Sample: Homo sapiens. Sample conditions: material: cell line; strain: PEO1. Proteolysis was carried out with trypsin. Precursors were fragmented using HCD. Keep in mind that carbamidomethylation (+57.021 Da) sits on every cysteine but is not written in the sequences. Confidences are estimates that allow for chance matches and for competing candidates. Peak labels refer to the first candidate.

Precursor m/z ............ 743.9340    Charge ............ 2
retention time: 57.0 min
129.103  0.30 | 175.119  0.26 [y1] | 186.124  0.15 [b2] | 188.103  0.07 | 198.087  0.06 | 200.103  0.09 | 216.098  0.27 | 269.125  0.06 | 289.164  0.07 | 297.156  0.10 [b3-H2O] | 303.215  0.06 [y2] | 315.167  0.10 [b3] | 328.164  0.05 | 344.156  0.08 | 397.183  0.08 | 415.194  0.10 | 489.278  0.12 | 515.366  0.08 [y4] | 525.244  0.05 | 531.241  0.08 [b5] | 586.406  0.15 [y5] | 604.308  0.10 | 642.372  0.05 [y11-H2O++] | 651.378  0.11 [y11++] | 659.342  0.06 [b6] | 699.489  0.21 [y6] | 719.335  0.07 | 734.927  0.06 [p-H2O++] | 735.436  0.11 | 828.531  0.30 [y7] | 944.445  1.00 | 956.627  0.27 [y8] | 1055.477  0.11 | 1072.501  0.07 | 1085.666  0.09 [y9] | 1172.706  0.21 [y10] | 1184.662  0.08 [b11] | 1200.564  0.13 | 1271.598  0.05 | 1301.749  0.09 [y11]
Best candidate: GKESEKELALVKR, 0.99
Monoisotopic mass: 1485.8515 Da
Precursor error: +1.3 ppm
Bond coverage: 10 of 12
Source protein: Cation-dependent mannose-6-phosphate receptor (M6PR, P20645)
Protein positions: 39-51
Organism: Homo sapiens
Neutral mass: 1485.853 Da